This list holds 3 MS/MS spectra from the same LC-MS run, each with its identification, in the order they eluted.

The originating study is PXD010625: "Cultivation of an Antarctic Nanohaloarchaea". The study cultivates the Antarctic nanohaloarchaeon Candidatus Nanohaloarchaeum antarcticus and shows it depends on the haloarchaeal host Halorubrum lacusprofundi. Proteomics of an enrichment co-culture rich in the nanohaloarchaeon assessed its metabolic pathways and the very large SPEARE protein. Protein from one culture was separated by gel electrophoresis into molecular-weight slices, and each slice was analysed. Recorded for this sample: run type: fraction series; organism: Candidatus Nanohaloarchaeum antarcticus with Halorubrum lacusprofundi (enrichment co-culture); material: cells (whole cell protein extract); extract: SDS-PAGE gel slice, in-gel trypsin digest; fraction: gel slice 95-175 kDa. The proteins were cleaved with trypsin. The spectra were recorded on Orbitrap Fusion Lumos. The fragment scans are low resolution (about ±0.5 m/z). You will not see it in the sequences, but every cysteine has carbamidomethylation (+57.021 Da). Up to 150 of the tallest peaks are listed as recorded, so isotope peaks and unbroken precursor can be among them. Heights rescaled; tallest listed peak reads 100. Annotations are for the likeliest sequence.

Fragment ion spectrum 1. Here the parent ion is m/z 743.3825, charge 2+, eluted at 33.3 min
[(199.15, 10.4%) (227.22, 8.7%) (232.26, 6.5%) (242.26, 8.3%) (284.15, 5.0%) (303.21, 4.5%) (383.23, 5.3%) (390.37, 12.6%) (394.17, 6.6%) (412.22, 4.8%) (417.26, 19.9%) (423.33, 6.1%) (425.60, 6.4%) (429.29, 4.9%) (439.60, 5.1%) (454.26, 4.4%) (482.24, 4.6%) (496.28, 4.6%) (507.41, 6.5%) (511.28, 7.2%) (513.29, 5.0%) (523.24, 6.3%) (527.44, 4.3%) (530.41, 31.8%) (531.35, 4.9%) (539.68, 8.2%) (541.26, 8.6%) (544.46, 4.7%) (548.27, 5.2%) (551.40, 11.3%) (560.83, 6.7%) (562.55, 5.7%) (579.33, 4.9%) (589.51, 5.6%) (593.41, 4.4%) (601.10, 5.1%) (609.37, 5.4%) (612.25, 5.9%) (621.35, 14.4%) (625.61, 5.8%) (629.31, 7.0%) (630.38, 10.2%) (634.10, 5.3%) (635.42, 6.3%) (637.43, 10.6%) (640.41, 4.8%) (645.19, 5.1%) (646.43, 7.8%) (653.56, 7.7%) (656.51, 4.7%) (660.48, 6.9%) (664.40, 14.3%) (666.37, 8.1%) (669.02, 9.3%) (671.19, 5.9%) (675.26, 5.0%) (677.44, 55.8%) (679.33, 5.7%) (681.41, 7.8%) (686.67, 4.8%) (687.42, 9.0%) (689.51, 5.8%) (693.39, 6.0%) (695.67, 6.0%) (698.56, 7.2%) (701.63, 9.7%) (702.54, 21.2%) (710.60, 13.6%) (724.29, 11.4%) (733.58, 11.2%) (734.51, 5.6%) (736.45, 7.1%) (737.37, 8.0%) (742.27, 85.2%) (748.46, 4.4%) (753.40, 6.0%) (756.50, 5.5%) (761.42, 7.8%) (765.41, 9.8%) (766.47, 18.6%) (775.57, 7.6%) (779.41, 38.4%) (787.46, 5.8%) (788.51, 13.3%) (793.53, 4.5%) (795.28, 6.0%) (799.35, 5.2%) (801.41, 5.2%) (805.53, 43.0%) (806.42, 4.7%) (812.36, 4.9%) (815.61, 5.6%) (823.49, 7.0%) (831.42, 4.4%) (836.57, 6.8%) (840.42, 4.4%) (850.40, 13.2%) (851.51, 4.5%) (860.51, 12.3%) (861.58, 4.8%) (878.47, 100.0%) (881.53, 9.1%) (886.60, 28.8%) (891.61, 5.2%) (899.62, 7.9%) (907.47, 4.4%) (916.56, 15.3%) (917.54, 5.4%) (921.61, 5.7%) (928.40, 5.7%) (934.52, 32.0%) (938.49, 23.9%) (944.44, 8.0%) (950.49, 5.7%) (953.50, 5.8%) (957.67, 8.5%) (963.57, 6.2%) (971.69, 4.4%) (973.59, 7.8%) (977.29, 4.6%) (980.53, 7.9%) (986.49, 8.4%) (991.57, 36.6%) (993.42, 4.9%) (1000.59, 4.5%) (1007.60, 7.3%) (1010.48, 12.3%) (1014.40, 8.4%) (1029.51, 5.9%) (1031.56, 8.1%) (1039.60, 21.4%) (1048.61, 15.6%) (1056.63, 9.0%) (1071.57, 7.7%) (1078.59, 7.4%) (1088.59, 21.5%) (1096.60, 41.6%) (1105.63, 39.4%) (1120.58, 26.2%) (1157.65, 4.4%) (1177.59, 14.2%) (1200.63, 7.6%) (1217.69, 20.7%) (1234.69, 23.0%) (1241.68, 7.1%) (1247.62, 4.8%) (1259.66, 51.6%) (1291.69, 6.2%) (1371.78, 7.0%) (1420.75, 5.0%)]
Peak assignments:
- 423.33: y3 +TFR
- 637.43: y5 +TI
- 766.47: y6 +E
- 881.53: y7 +D
- 938.49: y8 +G
- 1039.60: y9 +T
- 1096.60: y10 +G
- 1259.66: y11 +Y
- 630.38: y11 2+
- 227.22: b2 +IL
- 390.37: b3 +Y
- 950.49: b9
- 748.46: y6-H2O
- 1078.59: y10-H2O
- 1241.68: y11-H2O
- 429.29: b4-H2O
- 530.41: b5-H2O
- 831.42: b8-H2O
- 199.15: a2
Matches:
1) ILYGTGDETITFR - near certain, 99%
Formula: C67H104N16O22 | Explained intensity: 17%

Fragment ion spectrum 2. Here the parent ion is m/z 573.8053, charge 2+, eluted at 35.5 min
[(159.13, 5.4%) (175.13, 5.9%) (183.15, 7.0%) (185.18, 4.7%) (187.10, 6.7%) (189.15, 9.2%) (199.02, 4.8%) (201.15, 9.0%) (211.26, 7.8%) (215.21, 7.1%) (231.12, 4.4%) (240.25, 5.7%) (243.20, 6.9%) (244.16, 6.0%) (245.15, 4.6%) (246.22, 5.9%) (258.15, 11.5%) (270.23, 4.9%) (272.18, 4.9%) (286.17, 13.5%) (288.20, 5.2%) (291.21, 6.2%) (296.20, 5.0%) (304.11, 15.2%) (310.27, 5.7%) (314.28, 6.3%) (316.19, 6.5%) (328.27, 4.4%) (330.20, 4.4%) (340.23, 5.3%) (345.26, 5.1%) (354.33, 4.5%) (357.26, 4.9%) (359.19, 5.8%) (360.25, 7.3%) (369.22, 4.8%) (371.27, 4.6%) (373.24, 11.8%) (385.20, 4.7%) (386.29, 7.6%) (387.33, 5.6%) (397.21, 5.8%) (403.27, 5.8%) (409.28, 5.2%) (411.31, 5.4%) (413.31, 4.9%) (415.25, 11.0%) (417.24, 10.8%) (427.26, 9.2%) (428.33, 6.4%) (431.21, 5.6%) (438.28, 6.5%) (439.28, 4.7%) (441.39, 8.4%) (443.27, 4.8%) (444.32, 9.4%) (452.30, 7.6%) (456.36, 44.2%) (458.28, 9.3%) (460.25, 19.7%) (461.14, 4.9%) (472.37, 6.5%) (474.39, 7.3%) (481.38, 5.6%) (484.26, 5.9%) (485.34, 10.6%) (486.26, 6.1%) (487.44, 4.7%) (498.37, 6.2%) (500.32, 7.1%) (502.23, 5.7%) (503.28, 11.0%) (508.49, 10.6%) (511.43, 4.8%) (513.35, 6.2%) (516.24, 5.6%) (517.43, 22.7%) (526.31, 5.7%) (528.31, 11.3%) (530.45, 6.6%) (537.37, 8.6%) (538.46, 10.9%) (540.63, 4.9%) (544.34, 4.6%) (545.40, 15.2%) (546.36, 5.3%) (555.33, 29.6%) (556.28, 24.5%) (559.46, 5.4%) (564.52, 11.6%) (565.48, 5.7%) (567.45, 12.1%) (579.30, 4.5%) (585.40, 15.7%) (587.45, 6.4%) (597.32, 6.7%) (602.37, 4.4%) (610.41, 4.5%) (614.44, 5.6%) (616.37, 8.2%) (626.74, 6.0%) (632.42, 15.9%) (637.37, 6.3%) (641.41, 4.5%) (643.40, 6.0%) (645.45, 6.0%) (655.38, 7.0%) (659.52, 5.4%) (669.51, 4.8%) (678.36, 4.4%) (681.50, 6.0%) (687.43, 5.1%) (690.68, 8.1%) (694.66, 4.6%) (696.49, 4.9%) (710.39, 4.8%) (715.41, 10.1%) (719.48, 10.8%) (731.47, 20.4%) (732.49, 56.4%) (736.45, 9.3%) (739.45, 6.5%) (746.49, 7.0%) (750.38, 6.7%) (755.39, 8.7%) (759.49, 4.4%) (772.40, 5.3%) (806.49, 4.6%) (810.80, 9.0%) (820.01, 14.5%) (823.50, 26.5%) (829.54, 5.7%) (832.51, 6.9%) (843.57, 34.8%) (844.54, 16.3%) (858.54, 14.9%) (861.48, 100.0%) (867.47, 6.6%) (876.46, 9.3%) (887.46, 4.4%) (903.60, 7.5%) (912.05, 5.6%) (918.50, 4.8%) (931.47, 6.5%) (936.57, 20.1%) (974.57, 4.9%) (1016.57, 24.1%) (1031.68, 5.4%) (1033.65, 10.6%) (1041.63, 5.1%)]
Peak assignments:
- 246.22: y2 +VK
- 456.36: y4 +PL
- 585.40: y5 +E
- 732.49: y6 +F
- 861.48: y7 +E
- 974.57: y8 +I
- 1031.68: y9 +G
- 286.17: b3 +DGI
- 415.25: b4 +E
- 715.41: y6-NH3
- 397.21: b4-H2O
- 258.15: a3
Matches:
1) DGIEFEPLVK - near certain, 98%
Formula: C53H83N11O17 | Explained intensity: 20%

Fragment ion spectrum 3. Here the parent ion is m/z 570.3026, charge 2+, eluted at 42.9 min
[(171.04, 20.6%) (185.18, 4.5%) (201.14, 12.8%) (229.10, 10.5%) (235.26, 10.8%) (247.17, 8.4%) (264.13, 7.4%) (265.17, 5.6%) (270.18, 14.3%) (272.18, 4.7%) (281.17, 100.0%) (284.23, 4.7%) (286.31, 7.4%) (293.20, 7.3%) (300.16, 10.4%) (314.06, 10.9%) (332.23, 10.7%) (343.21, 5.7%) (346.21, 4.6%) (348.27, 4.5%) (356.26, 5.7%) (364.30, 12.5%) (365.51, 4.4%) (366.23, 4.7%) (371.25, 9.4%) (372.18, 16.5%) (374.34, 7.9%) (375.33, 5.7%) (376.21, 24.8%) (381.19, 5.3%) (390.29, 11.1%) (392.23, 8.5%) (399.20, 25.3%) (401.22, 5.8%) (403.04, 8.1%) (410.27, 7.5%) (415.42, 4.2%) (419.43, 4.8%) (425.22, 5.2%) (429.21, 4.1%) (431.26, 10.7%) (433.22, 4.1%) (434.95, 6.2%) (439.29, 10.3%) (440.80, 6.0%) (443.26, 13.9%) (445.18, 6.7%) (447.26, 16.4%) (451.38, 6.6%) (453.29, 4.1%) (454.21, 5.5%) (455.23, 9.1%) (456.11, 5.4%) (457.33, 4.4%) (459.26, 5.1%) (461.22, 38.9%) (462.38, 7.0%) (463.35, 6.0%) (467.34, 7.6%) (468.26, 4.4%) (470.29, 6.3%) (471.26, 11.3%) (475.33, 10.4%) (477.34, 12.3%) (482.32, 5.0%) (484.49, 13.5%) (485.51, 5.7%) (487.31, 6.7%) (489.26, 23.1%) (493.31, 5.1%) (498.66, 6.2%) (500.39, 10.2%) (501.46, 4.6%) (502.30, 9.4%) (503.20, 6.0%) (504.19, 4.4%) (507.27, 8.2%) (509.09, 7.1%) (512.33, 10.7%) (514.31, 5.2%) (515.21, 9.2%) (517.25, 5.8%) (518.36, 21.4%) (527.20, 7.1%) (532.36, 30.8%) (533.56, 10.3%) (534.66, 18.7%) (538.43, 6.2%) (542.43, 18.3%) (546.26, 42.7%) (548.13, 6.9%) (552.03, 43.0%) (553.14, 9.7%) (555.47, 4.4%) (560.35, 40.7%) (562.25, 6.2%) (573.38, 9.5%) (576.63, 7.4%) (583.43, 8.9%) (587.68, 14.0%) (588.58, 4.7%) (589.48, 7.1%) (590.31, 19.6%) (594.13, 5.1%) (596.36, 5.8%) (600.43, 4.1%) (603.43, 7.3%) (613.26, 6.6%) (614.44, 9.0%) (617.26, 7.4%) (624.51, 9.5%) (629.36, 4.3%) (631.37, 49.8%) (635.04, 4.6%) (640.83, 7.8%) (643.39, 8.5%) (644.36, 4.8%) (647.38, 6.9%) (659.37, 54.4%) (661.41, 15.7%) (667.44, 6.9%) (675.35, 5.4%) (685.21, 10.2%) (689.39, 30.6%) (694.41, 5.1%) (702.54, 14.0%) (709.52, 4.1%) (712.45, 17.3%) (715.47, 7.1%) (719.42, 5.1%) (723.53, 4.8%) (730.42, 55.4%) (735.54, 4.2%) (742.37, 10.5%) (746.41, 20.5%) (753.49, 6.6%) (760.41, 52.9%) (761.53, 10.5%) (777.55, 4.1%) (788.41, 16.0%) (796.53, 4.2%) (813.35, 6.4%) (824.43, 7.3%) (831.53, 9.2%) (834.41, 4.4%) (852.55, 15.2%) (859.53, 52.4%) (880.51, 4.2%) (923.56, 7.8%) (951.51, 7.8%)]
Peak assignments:
- 281.17: y2 +YV
- 410.27: y3 +E
- 171.04: b2 +AV
- 270.18: b3 +V
- 399.20: b4 +E
- 546.26: b5 +F
- 659.37: b6 +L
- 730.42: b7 +A
- 859.53: b8 +E
- 951.51: y8-H2O
- 381.19: b4-H2O
- 712.45: b7-H2O
- 371.25: a4
Matches:
1) AVVEFLAEYV - very likely, 90%
Formula: C55H82N10O16 | Explained intensity: 23%